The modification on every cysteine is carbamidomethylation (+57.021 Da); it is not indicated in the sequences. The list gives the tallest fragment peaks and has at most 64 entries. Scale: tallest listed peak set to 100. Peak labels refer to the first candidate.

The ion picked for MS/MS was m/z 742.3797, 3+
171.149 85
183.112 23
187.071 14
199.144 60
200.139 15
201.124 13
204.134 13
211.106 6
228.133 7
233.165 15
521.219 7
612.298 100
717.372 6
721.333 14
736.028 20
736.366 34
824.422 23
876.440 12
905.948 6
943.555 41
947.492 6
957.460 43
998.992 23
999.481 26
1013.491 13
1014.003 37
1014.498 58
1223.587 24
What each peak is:
171.149 a2+
199.144 b2+
204.134 y2+
521.219 y5+
721.333 y7+
736.366 prec-H2O+++
947.492 y9+
957.460 y18++
1014.003 y19++
1014.498 y19++ 13C
Possible peptides:
1) VVLSAEQEGDHILLSISDDGK 0.90
PTMs: none | Formula: C95H157N25O36 | Theoretical neutral mass: 2224.1223 Da | Mass error: -2.3 ppm | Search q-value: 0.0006 | Protein match: Chemotaxis protein CheA (cheA, Q88EW4) | Protein positions: 499-519 | Species: Pseudomonas putida | Precursor neutral mass: 2224.117 Da | Stretches of unproven order: S4-I12, S15-I16, S17-D19, G20-K21

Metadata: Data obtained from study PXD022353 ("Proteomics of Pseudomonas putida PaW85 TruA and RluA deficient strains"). The material is from Pseudomonas putida KT2440. Sample details: strain: PaW85 (KT2440 isogenic); material: whole cells; genotype: truA deletion; medium: M9 glucose + casamino acids; time: mid-log phase. The digesting enzyme was trypsin. The instrument used was LTQ Orbitrap XL.